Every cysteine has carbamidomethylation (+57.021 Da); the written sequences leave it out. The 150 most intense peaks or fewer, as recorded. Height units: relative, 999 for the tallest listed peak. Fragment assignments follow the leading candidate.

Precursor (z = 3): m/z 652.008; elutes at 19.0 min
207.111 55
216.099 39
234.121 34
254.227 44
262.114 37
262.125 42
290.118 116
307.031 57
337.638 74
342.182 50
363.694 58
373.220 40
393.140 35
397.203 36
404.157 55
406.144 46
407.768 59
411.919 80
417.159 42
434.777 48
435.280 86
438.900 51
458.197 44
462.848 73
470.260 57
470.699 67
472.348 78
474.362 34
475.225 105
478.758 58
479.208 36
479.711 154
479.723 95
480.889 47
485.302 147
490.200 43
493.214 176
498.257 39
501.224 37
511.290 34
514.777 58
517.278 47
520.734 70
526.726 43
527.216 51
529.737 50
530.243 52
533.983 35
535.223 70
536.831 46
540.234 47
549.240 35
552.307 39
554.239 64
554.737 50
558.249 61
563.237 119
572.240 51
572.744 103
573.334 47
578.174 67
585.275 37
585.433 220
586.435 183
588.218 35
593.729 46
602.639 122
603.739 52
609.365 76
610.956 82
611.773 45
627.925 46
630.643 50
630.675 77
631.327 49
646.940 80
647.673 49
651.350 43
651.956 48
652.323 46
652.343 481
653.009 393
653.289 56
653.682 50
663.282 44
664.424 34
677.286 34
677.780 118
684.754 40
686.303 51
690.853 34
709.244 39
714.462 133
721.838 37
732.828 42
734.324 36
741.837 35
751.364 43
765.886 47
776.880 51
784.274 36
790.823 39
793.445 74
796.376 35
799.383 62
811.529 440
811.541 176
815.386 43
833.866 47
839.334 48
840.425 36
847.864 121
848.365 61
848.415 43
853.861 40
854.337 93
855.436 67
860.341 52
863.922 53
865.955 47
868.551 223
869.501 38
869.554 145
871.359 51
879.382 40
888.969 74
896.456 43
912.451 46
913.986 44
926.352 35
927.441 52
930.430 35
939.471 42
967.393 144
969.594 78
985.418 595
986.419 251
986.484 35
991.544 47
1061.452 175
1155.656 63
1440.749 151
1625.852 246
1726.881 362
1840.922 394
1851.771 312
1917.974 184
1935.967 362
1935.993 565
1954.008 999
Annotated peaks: 472.348 is y(4); 585.433 is y(5) +L; 714.462 is y(6) +E; 811.529 is y(7) +P; 868.551 is y(8) +G; 434.777 is y(8)^2; 969.594 is y(9) +T; 485.302 is y(9)^2; 1155.656 is y(11) +DA; 1625.852 is y(14) +WHM(+15.99); 1726.881 is y(15) +T; 1840.922 is y(16) +N; 985.418 is b(8); 493.214 is b(8)^2; 572.240 is b(10)^2 +TG; 741.837 is b(13)^2 +PEL; 855.436 is y(15)-NH3^2; 912.451 is y(16)-NH3^2; 967.393 is b(8)-H2O; 535.223 is b(9)-NH3^2; 563.237 is b(10)-H2O^2; 611.773 is b(11)-H2O^2; 732.828 is b(13)-H2O^2; 630.675 is prec-CH4SO^3; 1954.008 is prec; 869.554 is y(8)+i; 986.419 is b(8)+i
Interpretation: LNTWHM(+15.99)DATGPELIVLK
Confidence: 99%
Bond coverage: 10 of 16 | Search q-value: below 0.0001 | Observed mass: 1953.002 Da

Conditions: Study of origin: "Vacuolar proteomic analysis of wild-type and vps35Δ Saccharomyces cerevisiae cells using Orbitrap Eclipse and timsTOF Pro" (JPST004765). The material is from Saccharomyces cerevisiae. Sample details: strain: BY4741; material: isolated vacuoles; genotype: wild type; time: stationary phase. Protease for the digest: trypsin.